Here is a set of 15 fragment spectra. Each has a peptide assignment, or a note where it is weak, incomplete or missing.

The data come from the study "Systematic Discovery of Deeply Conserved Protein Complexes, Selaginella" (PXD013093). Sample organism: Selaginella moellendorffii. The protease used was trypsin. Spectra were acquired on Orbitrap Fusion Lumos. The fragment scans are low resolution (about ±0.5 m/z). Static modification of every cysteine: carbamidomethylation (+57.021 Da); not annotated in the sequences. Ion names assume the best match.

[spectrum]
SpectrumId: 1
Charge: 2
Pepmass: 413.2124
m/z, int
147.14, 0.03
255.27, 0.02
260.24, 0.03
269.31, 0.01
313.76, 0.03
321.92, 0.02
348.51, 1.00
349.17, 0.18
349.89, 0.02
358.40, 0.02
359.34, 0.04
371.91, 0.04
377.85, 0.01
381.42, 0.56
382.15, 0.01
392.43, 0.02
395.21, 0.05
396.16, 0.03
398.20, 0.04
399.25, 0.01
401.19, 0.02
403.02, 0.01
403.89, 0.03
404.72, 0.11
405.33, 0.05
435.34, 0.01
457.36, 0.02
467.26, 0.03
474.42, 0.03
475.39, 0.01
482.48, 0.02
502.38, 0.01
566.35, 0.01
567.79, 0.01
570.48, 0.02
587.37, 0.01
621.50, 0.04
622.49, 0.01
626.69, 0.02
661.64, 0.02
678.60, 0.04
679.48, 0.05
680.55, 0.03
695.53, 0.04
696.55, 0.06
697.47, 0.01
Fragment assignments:
147.14 → y1 +K
260.24 → y2 +L
359.34 → y3 +V
474.42 → y4 +D
621.50 → y5 +F
678.60 → y6 +G
467.26 → b4
679.48 → b6 +VL
622.49 → y5 M+1
680.55 → b6 M+1
Sequences that fit:
* M[+15.9949]GFDVLK, probability 90%

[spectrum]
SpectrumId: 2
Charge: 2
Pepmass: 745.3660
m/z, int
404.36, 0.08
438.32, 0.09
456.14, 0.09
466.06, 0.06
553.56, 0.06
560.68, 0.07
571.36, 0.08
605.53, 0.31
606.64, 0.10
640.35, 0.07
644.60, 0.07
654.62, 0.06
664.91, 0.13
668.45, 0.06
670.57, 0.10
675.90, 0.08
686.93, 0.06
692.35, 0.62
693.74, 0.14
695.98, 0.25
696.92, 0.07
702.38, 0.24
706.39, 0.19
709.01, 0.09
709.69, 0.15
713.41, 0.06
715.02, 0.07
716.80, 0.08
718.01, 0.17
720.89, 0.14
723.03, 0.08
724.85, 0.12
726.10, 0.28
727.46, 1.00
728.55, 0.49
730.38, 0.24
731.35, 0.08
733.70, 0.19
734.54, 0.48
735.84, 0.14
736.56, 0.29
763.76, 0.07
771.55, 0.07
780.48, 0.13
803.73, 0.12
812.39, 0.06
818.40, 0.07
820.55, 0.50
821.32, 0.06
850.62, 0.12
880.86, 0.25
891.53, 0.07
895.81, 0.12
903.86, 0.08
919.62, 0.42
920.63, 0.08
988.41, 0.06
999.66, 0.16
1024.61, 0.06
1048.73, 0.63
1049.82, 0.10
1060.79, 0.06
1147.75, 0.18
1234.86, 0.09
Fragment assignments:
404.36 → y3 +TQR
605.53 → y6 +GGS
692.35 → y7 +S
820.55 → y8 +Q
919.62 → y9 +V
1048.73 → y10 +E
1147.75 → y11 +V
1234.86 → y12 +S
571.36 → b6
670.57 → b7 +V
999.66 → b11
553.56 → b6-H2O
780.48 → b8-H2O
736.56 → parent-H2O++
606.64 → y6 M+1
920.63 → y9 M+1
1049.82 → y10 M+1
Sequences that fit:
* SPASVEVQSGGSTQR, probability 99%

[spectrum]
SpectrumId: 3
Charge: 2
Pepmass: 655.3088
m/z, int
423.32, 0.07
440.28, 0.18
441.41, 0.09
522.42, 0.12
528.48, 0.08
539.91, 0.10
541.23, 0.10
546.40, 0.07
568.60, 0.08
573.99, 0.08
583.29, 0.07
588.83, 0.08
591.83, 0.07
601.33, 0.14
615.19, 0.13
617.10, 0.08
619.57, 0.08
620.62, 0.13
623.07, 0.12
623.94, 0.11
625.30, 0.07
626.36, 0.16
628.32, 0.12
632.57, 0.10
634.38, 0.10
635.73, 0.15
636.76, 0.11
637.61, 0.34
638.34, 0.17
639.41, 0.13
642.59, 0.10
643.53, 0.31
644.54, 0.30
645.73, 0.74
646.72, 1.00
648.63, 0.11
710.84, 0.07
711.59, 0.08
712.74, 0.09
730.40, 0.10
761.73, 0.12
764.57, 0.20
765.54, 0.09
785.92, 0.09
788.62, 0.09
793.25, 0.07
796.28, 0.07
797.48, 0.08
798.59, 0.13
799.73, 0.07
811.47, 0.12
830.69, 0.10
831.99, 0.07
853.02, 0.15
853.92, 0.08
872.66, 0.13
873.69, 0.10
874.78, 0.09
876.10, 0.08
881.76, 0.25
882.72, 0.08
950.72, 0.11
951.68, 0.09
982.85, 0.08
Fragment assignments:
423.32 → y3 +M[+15.9949]EK
522.42 → y4 +V
764.57 → y6 +EI
950.72 → y7 +W
546.40 → b5
788.62 → b7 +EI
528.48 → b5-H2O
646.72 → parent-H2O++
765.54 → y6 M+1
Sequences that fit:
* SGNTWEIVM[+15.9949]EK, probability 99%

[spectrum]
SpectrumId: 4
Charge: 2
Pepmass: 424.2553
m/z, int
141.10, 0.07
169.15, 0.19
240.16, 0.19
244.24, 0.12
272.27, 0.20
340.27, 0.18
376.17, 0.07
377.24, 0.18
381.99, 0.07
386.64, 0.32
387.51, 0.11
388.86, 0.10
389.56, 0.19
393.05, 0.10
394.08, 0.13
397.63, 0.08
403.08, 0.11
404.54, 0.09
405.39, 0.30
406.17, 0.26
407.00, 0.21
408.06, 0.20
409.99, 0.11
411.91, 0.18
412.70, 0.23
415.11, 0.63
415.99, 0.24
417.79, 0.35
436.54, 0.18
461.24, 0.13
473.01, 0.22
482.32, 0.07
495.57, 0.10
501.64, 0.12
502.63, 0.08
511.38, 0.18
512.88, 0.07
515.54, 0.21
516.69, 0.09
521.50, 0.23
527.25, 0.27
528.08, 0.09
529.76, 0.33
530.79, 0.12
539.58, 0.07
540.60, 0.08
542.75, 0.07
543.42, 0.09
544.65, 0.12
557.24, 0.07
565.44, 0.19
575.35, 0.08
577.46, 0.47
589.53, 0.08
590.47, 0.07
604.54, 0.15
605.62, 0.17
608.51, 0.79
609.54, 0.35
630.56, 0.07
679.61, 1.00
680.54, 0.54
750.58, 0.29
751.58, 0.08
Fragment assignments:
244.24 → y2 +PK
511.38 → y5 +PVA
608.51 → y6 +P
679.61 → y7 +A
750.58 → y8 +A
169.15 → b2 +PA
240.16 → b3 +A
604.54 → b7
141.10 → a2
415.11 → parent-H2O++
609.54 → y6 M+1
680.54 → y7 M+1
751.58 → y8 M+1
Sequences that fit:
* PAAPPVAPK, probability 55%
* APAPAPVPK, probability 15%
* none of these, probability 30%
Different peptides fit this precursor.

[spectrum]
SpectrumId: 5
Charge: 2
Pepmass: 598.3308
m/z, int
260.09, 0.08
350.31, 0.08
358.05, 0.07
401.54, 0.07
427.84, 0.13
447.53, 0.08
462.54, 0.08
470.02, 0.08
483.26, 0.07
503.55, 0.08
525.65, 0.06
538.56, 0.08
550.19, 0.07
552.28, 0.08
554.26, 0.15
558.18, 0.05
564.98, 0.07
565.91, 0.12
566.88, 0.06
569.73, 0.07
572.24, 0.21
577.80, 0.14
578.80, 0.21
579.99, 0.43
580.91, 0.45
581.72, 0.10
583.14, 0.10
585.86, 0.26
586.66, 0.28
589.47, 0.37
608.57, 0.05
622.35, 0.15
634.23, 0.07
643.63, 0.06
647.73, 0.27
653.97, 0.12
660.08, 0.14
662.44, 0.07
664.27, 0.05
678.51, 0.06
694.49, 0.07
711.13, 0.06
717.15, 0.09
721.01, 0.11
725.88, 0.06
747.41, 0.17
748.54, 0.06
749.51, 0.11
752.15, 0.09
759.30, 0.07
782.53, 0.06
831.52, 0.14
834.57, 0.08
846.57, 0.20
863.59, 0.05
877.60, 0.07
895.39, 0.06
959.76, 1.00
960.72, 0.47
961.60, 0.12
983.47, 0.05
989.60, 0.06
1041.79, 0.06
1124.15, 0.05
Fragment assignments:
447.53 → y4
747.41 → y8
846.57 → y9 +V
959.76 → y10 +I
350.31 → b3 +HVI
678.51 → b7
749.51 → b8 +A
877.60 → b9 +Q
1041.79 → y11-NH3
748.54 → y8 M+1
960.72 → y10 M+1
Sequences that fit:
* HVIVSAAAQSGR, probability 99%

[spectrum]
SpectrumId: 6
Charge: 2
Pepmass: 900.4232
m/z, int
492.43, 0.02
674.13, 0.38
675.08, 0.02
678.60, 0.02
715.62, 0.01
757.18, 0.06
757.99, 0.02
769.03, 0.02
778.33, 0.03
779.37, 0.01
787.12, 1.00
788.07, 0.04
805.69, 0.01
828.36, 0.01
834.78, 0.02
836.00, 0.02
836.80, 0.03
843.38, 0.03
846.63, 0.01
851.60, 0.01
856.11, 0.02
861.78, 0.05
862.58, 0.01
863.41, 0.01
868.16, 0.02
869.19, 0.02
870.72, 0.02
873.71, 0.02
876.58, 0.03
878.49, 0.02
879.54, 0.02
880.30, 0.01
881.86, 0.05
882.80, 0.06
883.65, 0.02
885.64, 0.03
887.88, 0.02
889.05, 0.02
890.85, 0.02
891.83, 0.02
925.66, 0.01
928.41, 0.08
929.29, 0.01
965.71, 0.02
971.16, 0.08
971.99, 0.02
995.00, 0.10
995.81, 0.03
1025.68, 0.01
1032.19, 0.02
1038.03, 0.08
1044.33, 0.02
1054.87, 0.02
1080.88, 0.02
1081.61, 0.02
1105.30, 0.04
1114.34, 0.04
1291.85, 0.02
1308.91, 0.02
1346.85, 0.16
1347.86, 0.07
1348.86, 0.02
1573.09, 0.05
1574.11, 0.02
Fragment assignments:
836.80 → y7
1346.85 → y12
674.13 → y12++
1573.09 → y14 +PE
787.12 → y14++
1574.11 → y14 M+1
Sequences that fit:
* NLPEPPNSDSAWGPYR, probability 90%

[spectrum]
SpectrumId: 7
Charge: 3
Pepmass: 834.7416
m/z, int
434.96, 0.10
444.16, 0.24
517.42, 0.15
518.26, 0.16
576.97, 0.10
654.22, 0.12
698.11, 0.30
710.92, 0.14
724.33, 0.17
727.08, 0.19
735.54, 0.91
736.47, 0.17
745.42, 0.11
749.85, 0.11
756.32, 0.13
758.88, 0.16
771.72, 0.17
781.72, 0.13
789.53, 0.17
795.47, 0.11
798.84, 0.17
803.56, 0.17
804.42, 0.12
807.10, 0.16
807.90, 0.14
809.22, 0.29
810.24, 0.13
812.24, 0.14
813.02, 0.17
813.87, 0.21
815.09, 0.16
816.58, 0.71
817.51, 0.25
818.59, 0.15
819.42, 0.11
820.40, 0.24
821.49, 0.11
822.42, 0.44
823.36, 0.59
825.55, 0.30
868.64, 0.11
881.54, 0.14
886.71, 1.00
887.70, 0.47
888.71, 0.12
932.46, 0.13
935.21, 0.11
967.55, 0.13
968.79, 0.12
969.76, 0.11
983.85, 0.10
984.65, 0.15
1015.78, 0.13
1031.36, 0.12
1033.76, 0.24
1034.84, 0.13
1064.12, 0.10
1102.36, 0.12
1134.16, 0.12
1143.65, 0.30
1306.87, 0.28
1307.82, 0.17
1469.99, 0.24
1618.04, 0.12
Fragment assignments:
789.53 → y7
886.71 → y8 +P
444.16 → y8++
1033.76 → y9 +F
517.42 → y9++
1143.65 → b11
1306.87 → b12 +Y
654.22 → b12++
1469.99 → b13 +Y
735.54 → b13++
809.22 → b14++ +F
868.64 → y8-H2O
1015.78 → y9-H2O
887.70 → y8 M+1
1034.84 → y9 M+1
1307.82 → b12 M+1
Sequences that fit:
* AALVNDESDVEYYFPGTLTEIR, probability 90%

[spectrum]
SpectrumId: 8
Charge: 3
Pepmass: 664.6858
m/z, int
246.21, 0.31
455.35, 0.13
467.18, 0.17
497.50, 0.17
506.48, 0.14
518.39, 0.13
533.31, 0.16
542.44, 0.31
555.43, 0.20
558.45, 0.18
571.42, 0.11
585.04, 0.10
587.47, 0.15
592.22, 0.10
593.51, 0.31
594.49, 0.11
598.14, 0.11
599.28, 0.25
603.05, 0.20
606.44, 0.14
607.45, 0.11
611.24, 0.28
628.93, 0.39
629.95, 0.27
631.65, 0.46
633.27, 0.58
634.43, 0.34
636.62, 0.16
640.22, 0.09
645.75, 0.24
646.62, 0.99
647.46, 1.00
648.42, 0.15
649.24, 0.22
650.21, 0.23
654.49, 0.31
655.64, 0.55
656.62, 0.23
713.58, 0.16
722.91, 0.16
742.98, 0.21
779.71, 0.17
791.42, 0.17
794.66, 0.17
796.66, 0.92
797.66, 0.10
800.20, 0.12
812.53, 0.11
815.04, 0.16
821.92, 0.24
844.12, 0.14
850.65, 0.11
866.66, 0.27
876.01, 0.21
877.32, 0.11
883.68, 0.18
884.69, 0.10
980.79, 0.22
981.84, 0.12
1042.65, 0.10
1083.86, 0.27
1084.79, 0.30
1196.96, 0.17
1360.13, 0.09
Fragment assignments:
518.39 → y4
633.27 → y5 +D
796.66 → y6 +Y
980.79 → y8 +AL
713.58 → y12++
1083.86 → b11
542.44 → b11++
1196.96 → b12 +L
599.28 → b12++
1360.13 → b13 +Y
850.65 → b16-H2O++
797.66 → y6 M+1
981.84 → y8 M+1
Sequences that fit:
* VSGPLIANIFALYDENQK, probability 90%

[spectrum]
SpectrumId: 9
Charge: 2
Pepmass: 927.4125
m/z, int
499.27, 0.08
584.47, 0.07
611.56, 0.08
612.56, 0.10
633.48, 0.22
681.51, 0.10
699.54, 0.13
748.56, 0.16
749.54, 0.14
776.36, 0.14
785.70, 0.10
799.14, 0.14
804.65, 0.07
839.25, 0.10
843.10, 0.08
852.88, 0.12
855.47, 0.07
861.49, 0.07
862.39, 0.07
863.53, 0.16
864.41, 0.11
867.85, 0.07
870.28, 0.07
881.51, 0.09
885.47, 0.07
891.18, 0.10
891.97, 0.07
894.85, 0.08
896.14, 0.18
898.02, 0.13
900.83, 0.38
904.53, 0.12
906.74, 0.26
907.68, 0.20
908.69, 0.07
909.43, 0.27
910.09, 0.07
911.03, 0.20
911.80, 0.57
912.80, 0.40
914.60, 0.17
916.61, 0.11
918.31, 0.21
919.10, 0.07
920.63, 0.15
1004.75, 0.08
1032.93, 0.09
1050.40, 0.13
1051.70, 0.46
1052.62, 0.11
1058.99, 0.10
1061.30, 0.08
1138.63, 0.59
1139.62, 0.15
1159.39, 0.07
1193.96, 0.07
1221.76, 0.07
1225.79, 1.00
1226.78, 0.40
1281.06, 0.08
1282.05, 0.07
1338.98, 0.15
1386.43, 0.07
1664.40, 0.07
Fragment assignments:
633.48 → y5
748.56 → y6 +D
863.53 → y7 +D
920.63 → y8 +G
1051.70 → y9 +M
1138.63 → y10 +S
1225.79 → y11 +S
799.14 → y15++
1221.76 → b13
499.27 → b6-NH3
611.56 → b7-H2O
612.56 → b7-NH3
699.54 → b8-NH3
916.61 → b10-H2O
864.41 → y7 M+1
1052.62 → y9 M+1
1139.62 → y10 M+1
1226.78 → y11 M+1
Sequences that fit:
* LGSSGNLSSMGDDEVETR, probability 99%

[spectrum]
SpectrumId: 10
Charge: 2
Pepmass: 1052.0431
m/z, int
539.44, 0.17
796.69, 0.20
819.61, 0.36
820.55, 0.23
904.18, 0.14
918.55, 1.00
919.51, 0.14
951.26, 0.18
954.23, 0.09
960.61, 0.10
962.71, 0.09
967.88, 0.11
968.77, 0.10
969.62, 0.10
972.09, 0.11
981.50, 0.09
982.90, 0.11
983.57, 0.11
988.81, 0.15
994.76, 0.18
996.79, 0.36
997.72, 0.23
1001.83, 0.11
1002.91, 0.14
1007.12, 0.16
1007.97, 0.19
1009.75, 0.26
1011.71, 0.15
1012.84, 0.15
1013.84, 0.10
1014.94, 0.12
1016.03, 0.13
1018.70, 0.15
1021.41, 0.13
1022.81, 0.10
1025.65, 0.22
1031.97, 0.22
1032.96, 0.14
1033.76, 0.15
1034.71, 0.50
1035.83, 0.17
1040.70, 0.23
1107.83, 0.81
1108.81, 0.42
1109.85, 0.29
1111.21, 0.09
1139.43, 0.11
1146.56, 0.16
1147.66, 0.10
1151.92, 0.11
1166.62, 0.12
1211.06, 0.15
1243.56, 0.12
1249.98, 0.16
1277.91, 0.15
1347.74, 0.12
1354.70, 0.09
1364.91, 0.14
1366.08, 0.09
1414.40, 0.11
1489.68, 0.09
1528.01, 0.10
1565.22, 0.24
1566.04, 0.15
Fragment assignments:
539.44 → y5
796.69 → y8 +ADA
1107.83 → y11 +PDV
1277.91 → y13 +GI
1364.91 → y14 +S
1528.01 → y15 +Y
996.79 → b9
997.72 → b9 M+1
1108.81 → y11 M+1
1366.08 → y14 M+1
Sequences that fit:
* AVEYLYSGIPDVADAPPVAR, probability 90%

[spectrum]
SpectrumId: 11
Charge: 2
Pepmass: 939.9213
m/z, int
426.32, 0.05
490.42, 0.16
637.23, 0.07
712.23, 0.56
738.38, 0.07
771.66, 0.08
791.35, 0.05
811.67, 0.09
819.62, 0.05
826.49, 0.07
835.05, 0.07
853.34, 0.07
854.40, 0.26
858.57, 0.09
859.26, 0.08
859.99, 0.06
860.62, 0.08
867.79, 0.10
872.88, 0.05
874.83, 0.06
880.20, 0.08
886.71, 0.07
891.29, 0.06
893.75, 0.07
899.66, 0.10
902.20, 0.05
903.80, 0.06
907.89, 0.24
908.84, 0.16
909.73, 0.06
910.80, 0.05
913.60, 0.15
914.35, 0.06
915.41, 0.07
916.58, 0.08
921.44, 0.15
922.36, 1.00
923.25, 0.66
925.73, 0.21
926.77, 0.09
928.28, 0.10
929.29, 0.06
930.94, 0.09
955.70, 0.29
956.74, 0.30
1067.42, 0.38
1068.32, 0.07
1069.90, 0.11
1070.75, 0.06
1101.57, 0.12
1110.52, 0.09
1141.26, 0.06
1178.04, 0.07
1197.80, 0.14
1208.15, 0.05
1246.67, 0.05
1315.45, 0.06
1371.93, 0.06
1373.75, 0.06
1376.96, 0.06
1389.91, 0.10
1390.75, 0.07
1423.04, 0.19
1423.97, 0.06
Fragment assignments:
490.42 → y4
956.74 → y8
1376.96 → y11 +YQE
1389.91 → b13
1371.93 → b13-H2O
930.94 → parent-H2O++
1390.75 → b13 M+1
Sequences that fit:
* GSTGTVYQEAM[+15.9949]TFPAM[+15.9949]R, probability 90%

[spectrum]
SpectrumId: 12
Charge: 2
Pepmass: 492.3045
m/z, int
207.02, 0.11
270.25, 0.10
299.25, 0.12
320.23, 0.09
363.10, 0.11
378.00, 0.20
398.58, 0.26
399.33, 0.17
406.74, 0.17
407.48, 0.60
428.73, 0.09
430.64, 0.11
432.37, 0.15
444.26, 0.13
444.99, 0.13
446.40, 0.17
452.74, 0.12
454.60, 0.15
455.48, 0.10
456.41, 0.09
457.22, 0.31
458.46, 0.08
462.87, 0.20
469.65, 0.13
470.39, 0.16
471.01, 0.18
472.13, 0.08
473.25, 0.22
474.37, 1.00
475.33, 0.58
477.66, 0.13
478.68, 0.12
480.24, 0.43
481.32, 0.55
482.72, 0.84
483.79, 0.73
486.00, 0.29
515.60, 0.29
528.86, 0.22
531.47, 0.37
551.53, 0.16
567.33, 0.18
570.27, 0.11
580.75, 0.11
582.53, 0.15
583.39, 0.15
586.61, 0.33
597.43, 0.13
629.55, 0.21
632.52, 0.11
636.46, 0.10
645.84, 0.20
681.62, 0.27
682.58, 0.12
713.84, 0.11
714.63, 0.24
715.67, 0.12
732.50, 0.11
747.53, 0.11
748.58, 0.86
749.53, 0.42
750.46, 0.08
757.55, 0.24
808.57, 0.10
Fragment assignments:
515.60 → y4
586.61 → y5 +A
714.63 → y7 +GA
407.48 → y8++ +V
270.25 → b3 +GLV
582.53 → b7
681.62 → b8 +V
682.58 → b8 M+1
715.67 → y7 M+1
Sequences that fit:
* GLVGAAIVQR, probability 90%

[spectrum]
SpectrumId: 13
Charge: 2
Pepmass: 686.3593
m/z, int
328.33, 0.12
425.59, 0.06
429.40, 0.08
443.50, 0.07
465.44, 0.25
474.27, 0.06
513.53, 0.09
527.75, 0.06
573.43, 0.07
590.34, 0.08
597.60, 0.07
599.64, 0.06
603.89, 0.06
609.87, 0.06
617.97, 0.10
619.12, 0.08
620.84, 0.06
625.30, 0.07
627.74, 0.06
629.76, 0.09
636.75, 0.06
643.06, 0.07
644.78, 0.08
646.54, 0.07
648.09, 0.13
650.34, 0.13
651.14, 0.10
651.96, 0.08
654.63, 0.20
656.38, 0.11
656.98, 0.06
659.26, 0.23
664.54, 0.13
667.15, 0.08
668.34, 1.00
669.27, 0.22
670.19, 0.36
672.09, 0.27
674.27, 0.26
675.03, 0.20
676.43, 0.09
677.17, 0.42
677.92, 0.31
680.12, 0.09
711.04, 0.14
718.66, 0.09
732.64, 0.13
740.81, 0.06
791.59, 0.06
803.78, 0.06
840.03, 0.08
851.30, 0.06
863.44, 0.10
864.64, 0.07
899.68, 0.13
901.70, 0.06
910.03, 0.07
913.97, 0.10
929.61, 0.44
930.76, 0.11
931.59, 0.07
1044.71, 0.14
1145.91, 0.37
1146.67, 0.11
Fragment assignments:
474.27 → y4
929.61 → y9
465.44 → y9++
1044.71 → y10 +D
1145.91 → y11 +T
573.43 → y11++
328.33 → b3 +LIT
443.50 → b4 +D
677.17 → parent-H2O++
930.76 → y9 M+1
Sequences that fit:
* LITDPAEASQQAK, probability 99%

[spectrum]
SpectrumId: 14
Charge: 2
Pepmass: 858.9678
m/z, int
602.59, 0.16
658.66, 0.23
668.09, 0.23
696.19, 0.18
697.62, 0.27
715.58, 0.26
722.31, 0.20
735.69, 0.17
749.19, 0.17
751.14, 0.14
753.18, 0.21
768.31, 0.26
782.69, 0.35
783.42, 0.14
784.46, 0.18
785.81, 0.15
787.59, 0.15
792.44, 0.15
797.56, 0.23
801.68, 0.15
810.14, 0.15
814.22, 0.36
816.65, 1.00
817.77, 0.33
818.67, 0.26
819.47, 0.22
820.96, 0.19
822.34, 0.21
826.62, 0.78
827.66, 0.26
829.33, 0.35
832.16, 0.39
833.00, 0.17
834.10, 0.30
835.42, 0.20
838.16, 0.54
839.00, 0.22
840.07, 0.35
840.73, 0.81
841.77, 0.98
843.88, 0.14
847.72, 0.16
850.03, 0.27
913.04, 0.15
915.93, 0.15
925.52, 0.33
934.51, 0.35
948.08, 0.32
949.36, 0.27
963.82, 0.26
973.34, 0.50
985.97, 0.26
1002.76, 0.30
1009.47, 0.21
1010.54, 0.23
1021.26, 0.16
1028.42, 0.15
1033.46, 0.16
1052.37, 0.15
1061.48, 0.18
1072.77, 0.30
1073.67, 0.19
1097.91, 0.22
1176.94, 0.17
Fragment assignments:
602.59 → y5
816.65 → y7 +TL
1176.94 → y11
753.18 → y14++ +QLS
697.62 → b7-H2O or y6-H2O
715.58 → y6 or b7
1002.76 → y9 or b10
850.03 → parent-H2O++
817.77 → y7 M+1
Sequences that fit:
* VIQLSSSSVTLNNQAR, probability 90%

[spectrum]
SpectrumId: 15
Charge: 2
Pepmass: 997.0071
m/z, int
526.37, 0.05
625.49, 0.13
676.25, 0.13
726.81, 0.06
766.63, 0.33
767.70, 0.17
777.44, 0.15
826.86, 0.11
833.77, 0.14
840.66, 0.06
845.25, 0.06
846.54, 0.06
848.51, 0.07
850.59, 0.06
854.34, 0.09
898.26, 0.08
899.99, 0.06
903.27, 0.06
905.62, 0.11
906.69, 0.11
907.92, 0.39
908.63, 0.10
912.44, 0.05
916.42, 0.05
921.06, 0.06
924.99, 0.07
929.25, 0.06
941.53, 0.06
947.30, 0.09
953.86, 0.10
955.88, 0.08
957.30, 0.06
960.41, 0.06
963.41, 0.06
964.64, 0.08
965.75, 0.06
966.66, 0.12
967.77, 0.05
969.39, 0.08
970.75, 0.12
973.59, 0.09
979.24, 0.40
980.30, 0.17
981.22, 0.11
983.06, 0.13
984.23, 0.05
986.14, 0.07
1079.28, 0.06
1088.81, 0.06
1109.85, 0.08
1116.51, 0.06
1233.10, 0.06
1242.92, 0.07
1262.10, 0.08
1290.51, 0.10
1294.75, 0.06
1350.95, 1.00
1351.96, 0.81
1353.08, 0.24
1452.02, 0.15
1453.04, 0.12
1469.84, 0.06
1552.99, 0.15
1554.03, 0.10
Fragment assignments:
848.51 → y8
905.62 → y9 +G
1109.85 → y11 +GF
1350.95 → y14 +PGS
676.25 → y14++
1452.02 → y15 +T
726.81 → y15++
1552.99 → y16 +T
826.86 → y17++ +V
941.53 → b10
1088.81 → b11 +F
1242.92 → b13 +GP
625.49 → b6-H2O
1351.96 → y14 M+1
1453.04 → y15 M+1
1554.03 → y16 M+1
Sequences that fit:
* IDIVTTPGSGFGPTGDGFVR, probability 90%